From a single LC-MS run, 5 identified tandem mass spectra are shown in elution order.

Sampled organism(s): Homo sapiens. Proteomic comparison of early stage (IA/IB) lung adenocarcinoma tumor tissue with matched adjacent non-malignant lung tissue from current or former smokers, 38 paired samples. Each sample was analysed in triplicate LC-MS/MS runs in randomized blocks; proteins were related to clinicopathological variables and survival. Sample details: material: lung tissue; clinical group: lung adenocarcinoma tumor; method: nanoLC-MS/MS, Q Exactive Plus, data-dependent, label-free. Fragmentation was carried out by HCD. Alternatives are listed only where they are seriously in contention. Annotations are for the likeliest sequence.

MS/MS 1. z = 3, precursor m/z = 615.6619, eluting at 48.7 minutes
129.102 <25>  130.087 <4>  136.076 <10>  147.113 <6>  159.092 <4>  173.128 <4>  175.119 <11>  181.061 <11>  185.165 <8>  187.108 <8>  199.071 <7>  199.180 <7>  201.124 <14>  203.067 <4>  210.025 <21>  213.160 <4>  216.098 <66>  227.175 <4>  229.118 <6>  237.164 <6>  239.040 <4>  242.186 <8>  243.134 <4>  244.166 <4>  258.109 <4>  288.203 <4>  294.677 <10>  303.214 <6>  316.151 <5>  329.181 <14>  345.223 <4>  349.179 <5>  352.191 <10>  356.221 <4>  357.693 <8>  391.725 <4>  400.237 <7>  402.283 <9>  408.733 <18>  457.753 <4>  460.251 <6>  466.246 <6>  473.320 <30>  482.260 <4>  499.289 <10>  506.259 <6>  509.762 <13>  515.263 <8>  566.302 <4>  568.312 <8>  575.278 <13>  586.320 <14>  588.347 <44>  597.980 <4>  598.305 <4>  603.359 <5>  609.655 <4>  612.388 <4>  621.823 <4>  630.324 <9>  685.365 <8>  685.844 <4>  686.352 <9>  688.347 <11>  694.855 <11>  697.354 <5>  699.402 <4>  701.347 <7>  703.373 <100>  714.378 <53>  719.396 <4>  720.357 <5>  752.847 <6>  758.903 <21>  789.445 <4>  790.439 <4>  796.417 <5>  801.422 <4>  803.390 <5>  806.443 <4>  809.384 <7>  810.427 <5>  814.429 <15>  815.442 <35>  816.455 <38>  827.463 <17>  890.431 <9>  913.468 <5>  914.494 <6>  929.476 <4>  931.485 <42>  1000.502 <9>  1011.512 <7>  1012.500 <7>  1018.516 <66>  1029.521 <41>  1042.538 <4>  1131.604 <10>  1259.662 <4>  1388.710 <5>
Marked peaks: 147.113 is y1 +K; 303.214 is y2 +R; 402.283 is y3 +V; 473.320 is y4 +A; 237.164 is y4^2+; 588.347 is y5 +D; 294.677 is y5^2+; 703.373 is y6 +D; 352.191 is y6^2+; 816.455 is y7 +I; 408.733 is y7^2+; 931.485 is y8 +D; 466.246 is y8^2+; 1018.516 is y9 +S; 509.762 is y9^2+; 1131.604 is y10 +I; 566.302 is y10^2+; 1259.662 is y11 +Q; 1388.710 is y12 +E; 694.855 is y12^2+; 758.903 is y13^2+ +K; 815.442 is y14^2+ +L; 216.098 is b2 +SQ; 329.181 is b3 +L; 586.320 is b5 +KE; 714.378 is b6 +Q; 357.693 is b6^2+; 827.463 is b7 +I; 914.494 is b8 +S; 457.753 is b8^2+; 1029.521 is b9 +D; 515.263 is b9^2+; 129.102 is y1-H2O; 130.087 is y1-NH3; 685.365 is y6-H2O; 686.352 is y6-NH3; 913.468 is y8-H2O; 1000.502 is y9-H2O; 621.823 is y11-NH3^2+; 685.844 is y12-H2O^2+; 806.443 is y14-H2O^2+; 199.071 is b2-NH3; 568.312 is b5-H2O; 697.354 is b6-NH3; 349.179 is b6-NH3^2+; 1011.512 is b9-H2O; 1012.500 is b9-NH3; 506.259 is b9-H2O^2+; 609.655 is prec-H2O^3+; 173.128 is int IS-CO; 201.124 is int IS; 203.067 is int SD; 229.118 is int DI; 242.186 is int LK; 258.109 is int EQ; 316.151 is int ISD; 499.289 is int QLKE
Leading candidate: SQLKEQISDIDDAVRK
Assignment confidence: 99%
Other candidates: none found
Mods: none | Calculated mass: 1843.9640 Da | Backbone bonds with an ion: 14 of 15

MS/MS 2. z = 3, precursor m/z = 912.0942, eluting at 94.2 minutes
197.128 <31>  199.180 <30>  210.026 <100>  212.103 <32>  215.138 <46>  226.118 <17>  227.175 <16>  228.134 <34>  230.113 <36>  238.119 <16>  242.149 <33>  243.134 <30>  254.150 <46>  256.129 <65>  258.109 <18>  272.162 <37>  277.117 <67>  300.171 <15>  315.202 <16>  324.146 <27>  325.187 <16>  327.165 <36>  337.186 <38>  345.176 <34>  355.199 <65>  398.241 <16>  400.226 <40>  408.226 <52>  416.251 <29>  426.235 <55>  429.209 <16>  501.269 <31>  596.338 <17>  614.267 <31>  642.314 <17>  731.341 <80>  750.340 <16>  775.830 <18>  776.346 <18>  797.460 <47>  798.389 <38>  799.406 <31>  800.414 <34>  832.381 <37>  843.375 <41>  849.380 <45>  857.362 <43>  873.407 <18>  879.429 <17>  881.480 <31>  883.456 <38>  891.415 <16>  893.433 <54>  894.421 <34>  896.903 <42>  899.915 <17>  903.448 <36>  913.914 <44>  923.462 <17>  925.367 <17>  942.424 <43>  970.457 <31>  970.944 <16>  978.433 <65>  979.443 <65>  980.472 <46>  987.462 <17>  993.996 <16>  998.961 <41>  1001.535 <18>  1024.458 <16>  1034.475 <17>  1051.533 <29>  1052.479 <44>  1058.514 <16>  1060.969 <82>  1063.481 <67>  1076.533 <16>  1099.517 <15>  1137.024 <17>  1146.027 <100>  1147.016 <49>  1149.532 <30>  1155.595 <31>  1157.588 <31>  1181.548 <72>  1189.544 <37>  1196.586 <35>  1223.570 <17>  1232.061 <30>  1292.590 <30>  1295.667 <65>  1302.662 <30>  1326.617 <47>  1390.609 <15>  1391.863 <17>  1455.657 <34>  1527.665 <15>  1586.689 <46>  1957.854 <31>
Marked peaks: 731.341 is y5; 1189.544 is y9; 1326.617 is y10 +H; 1455.657 is y11 +E; 1586.689 is y12 +M; 1957.854 is y16; 979.443 is y16^2+; 1060.969 is y17^2+ +Y; 1146.027 is y19^2+ +GL; 1181.548 is y20^2+ +A; 1232.061 is y21^2+ +T; 272.162 is b3 +VAT; 501.269 is b6 +TAG; 277.117 is y2-H2O; 942.424 is y15-NH3^2+; 970.944 is y16-NH3^2+; 1052.479 is y17-NH3^2+; 1137.024 is y19-H2O^2+; 1223.570 is y21-NH3^2+; 254.150 is b3-H2O; 355.199 is b4-H2O; 426.235 is b5-H2O; 596.338 is b7-H2O; 903.448 is b10-H2O; 879.429 is b17-H2O^2+; 212.103 is int TAG-H2O; 230.113 is int TAG; 242.149 is int AGL; 345.176 is int ATTA
Leading candidate: VATTAGLYGSNLMEHTEIDHWLEF
Assignment confidence: 90%
Other candidates: none found
Mods: none | Calculated mass: 2733.2745 Da | Backbone bonds with an ion: 11 of 23

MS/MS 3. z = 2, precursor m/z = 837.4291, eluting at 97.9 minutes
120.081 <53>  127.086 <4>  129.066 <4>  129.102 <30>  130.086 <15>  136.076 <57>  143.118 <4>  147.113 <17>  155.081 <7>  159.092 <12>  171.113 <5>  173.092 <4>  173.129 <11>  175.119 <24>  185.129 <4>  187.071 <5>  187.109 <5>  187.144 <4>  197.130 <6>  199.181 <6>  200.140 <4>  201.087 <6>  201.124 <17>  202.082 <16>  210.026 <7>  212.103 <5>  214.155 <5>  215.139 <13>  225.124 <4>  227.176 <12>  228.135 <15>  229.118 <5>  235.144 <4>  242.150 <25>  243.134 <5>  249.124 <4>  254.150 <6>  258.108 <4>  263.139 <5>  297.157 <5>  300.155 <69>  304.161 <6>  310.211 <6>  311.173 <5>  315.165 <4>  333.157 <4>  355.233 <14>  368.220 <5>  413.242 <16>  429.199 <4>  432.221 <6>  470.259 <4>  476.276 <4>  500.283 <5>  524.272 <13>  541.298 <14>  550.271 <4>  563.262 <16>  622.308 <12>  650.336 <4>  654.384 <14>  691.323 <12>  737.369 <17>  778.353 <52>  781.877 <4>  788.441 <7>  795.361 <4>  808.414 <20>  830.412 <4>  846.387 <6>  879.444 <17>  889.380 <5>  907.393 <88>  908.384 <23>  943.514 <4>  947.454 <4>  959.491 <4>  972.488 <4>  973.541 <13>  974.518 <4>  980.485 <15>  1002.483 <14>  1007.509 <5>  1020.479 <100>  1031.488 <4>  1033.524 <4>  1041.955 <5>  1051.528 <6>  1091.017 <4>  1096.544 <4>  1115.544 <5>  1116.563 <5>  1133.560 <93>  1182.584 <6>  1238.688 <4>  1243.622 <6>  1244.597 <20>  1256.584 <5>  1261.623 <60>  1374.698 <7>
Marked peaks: 175.119 is y1 +R; 304.161 is y2 +E; 432.221 is y3 +Q; 563.262 is y4 +M; 691.323 is y5 +Q; 778.353 is y6 +S; 907.393 is y7 +E; 1020.479 is y8 +L; 1133.560 is y9 +L; 1261.623 is y10 +Q; 1374.698 is y11 +L; 187.071 is b2 +AD; 300.155 is b3 +L; 413.242 is b4 +L; 541.298 is b5 +Q; 654.384 is b6 +L; 889.380 is y7-H2O; 1115.544 is y9-H2O; 1243.622 is y10-H2O; 1244.597 is y10-NH3; 622.308 is y10-H2O^2+; 524.272 is b5-NH3; 199.181 is int LL-CO; 201.124 is int DL-CO; 214.155 is int LQ-CO; 215.139 is int LE-CO; 225.124 is int LE-H2O; 227.176 is int LL; 229.118 is int DL; 242.150 is int LQ; 243.134 is int LE; 258.108 is int QE; 355.233 is int LLQ; 470.259 is int DLLQ
Leading candidate: ADLLQLLESQMQER
Assignment confidence: 99%
Other candidates: none found
Mods: none | Calculated mass: 1672.8454 Da | Backbone bonds with an ion: 12 of 13

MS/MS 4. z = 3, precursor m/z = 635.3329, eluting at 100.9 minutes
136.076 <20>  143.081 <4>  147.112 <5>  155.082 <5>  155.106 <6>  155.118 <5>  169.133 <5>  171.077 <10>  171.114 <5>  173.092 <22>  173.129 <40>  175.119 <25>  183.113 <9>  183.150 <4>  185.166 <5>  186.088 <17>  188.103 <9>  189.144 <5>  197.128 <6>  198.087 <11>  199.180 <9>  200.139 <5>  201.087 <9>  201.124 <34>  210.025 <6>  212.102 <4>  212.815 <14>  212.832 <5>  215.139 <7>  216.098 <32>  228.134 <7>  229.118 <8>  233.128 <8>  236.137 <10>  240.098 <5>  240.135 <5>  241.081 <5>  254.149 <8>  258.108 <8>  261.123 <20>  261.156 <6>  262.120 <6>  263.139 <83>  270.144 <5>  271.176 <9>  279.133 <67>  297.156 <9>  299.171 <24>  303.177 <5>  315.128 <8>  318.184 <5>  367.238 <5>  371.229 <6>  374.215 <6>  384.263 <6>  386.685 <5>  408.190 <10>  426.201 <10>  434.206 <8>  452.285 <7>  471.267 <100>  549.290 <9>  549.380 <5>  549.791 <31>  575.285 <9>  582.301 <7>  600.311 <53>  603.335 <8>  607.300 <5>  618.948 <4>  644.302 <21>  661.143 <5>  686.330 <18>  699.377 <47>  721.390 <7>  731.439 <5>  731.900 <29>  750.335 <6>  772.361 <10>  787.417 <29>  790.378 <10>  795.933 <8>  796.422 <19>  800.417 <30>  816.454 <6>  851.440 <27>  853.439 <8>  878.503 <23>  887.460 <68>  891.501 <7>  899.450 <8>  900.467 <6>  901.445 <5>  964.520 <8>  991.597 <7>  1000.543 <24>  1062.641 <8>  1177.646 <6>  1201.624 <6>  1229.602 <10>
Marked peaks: 175.119 is y1 +R; 303.177 is y2 +Q; 374.215 is y3 +A; 471.267 is y4 +P; 236.137 is y4^2+; 600.311 is y5 +E; 699.377 is y6 +V; 800.417 is y7 +T; 887.460 is y8 +S; 1000.543 is y9 +I; 201.087 is b2 +AE; 315.128 is b3 +N; 575.285 is b5 +FI; 790.378 is b7 +QS; 582.301 is y5-H2O; 772.361 is b7-H2O; 173.092 is a2; 297.156 is int PAQ; 426.201 is int EPAQ
Leading candidate: AENFIQSIISTVEPAQR as its M+1 isotope
Assignment confidence: 90%
Other candidates: none found
Mods: none | Calculated mass: 1901.9847 Da | Backbone bonds with an ion: 13 of 16

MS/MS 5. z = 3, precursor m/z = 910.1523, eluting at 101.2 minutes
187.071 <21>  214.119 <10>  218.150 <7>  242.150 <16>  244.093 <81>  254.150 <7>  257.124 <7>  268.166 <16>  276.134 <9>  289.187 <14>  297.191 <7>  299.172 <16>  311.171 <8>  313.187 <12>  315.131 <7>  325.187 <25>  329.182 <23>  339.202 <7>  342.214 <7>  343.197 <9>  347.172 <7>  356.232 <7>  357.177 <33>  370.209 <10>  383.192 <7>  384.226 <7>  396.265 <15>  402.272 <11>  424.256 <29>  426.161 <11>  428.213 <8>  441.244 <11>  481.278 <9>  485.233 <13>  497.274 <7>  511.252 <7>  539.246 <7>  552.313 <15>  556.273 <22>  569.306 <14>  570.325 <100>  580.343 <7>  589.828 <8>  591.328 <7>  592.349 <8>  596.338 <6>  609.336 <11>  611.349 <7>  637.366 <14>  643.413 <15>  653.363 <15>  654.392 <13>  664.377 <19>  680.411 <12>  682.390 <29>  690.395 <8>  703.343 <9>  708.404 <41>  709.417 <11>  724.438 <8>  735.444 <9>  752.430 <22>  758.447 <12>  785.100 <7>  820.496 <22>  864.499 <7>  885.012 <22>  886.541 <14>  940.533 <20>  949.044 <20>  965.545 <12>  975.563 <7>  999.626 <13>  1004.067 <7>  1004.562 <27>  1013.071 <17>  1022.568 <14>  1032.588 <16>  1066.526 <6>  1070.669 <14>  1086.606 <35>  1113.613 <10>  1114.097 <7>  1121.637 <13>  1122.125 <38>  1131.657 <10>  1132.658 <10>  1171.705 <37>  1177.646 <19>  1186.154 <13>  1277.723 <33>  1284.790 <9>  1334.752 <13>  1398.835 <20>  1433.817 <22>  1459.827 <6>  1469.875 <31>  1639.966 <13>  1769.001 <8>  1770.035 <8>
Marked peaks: 218.150 is y2 +AK; 289.187 is y3 +A; 402.272 is y4 +L; 643.413 is y6 +QL; 758.447 is y7 +D; 886.541 is y8 +K; 999.626 is y9 +L; 1070.669 is y10 +A; 1171.705 is y11 +T; 1284.790 is y12 +I; 1398.835 is y13 +N; 1469.875 is y14 +A; 735.444 is y14^2+; 1639.966 is y16 +GI; 820.496 is y16^2+; 1769.001 is y17 +E; 885.012 is y17^2+; 949.044 is y18^2+ +Q; 1013.071 is y19^2+ +Q; 1086.606 is y20^2+ +F; 1122.125 is y21^2+ +A; 1186.154 is y22^2+ +Q; 187.071 is b2 +DA; 244.093 is b3 +G; 357.177 is b4 +L; 485.233 is b5 +Q; 556.273 is b6 +A; 703.343 is b7 +F; 940.533 is y18-NH3^2+; 1004.067 is y19-H2O^2+; 1004.562 is y19-NH3^2+; 1113.613 is y21-NH3^2+; 1177.646 is y22-NH3^2+; 539.246 is b6-NH3; 329.182 is a4; 242.150 is int LQ; 257.124 is int QQ; 276.134 is int FQ; 299.172 is int GLQ; 313.187 is int LQA; 315.131 is int QEG; 347.172 is int QAF; 370.209 is int AGLQ; 428.213 is int QEGI
Leading candidate: DAGLQAFQQEGIANITALKDQLLAAK as its M+1 isotope
Assignment confidence: 90%
Other candidates: none found
Mods: none | Calculated mass: 2726.4603 Da | Backbone bonds with an ion: 21 of 25